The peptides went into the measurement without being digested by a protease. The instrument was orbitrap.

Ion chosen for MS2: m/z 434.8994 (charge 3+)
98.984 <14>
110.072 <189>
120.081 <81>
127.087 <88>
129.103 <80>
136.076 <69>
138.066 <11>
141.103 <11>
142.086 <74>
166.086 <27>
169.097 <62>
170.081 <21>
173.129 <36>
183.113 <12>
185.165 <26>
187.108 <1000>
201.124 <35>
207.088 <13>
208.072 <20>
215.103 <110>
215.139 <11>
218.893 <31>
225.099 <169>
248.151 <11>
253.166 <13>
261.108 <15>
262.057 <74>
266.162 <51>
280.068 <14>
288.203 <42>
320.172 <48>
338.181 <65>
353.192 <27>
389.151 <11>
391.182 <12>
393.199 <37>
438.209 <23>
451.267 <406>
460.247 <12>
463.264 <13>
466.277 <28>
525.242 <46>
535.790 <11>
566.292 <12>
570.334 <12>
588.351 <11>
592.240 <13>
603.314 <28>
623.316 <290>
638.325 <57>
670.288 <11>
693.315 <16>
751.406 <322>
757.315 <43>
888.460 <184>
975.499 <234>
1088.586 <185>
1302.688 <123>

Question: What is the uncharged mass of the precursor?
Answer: Taking the proton mass 1.00728 off the m/z and then multiplying by 3 gives 1301.676 Da.

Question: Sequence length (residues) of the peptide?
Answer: Its length is 11 residues.

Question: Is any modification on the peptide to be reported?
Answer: No, nothing to report.

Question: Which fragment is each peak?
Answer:
110.072 H immonium
136.076 Y immonium
173.129 int. IS-CO
183.113 int. IS-H2O
187.108 a2
201.124 int. IS
207.088 int. SH-H2O
215.103 b2
225.099 int. SH
266.162 int. HK
320.172 y2-H2O
338.181 y2
353.192 int. SHK
438.209 int. HKGD
451.267 y3
466.277 int. ISHK
535.790 y9-H2O++
566.292 y4
623.316 y5
751.406 y6
888.460 y7
975.499 y8
1088.586 y9

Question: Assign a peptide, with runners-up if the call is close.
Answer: DVISHKGDLRY
Reliability: confident, 99%

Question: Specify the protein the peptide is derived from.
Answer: Dystonin (DST, Q03001), residues 3972 to 3982.